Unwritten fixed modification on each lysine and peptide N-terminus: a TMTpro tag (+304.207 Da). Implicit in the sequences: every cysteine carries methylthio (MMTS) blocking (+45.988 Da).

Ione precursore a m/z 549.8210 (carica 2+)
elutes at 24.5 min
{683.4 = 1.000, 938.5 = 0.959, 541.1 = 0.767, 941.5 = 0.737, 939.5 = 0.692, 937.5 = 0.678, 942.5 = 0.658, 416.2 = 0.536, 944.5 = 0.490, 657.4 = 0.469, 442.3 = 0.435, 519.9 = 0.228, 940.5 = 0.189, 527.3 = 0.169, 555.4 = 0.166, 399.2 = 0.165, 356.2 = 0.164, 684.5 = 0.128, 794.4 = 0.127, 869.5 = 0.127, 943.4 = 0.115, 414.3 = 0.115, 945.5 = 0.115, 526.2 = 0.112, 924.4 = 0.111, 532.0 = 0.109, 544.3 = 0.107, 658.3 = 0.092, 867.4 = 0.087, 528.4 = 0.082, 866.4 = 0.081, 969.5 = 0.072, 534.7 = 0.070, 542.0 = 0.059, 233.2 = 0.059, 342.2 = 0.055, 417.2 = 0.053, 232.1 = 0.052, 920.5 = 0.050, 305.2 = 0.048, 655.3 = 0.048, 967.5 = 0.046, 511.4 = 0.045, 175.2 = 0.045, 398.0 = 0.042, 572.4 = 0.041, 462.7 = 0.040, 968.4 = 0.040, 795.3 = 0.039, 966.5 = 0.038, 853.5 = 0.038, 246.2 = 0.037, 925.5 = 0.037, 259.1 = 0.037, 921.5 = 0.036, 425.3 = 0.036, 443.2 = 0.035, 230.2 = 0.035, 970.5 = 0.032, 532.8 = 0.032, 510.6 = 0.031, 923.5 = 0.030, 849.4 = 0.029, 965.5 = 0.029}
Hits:
1) HLQPSGR (confidence 99%)
Calculated monoisotopic mass: 1097.6266 Da
Matched intensity: 41%
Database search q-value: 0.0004
Measured neutral mass: 1097.627 Da
Stretches of unproven order: P4-S5
Fragment matches:
{683.4 = 1.000 "b3", 938.5 = 0.959 "none", 541.1 = 0.767 "prec-H2O^2", 941.5 = 0.737 "none", 939.5 = 0.692 "none", 937.5 = 0.678 "none", 942.5 = 0.658 "none", 416.2 = 0.536 "y4", 944.5 = 0.490 "none", 657.4 = 0.469 "y6", 442.3 = 0.435 "b1", 519.9 = 0.228 "none", 940.5 = 0.189 "none", 527.3 = 0.169 "a2", 555.4 = 0.166 "b2", 399.2 = 0.165 "y4-NH3", 356.2 = 0.164 "none", 684.5 = 0.128 "b3 isotope", 794.4 = 0.127 "none", 869.5 = 0.127 "none", 943.4 = 0.115 "none", 414.3 = 0.115 "a1", 945.5 = 0.115 "none", 526.2 = 0.112 "y5-H2O", 924.4 = 0.111 "b6", 532.0 = 0.109 "none", 544.3 = 0.107 "y5", 658.3 = 0.092 "y6 isotope", 867.4 = 0.087 "b5", 528.4 = 0.082 "none", 866.4 = 0.081 "none", 969.5 = 0.072 "none", 534.7 = 0.070 "none", 542.0 = 0.059 "none", 233.2 = 0.059 "none", 342.2 = 0.055 "none", 417.2 = 0.053 "y4 isotope", 232.1 = 0.052 "y2", 920.5 = 0.050 "none", 305.2 = 0.048 "none", 655.3 = 0.048 "a3", 967.5 = 0.046 "none", 511.4 = 0.045 "none", 175.2 = 0.045 "y1", 398.0 = 0.042 "none", 572.4 = 0.041 "none", 462.7 = 0.040 "none", 968.4 = 0.040 "none", 795.3 = 0.039 "none", 966.5 = 0.038 "none", 853.5 = 0.038 "none", 246.2 = 0.037 "none", 925.5 = 0.037 "b6 isotope", 259.1 = 0.037 "none", 921.5 = 0.036 "none", 425.3 = 0.036 "none", 443.2 = 0.035 "b1 isotope", 230.2 = 0.035 "none", 970.5 = 0.032 "none", 532.8 = 0.032 "none", 510.6 = 0.031 "none", 923.5 = 0.030 "none", 849.4 = 0.029 "none", 965.5 = 0.029 "none"}

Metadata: The sample material stems from Homo sapiens. The sample: strain: neuroblastoma cell line expressing inducible ALK-BirA*; material: cells; extract: streptavidin pull-down of biotinylated proteins. enzyme=trypsin. MS2 spectra: CID, acquired on Orbitrap Fusion Lumos. The fragment scans are low resolution (about ±0.5 m/z).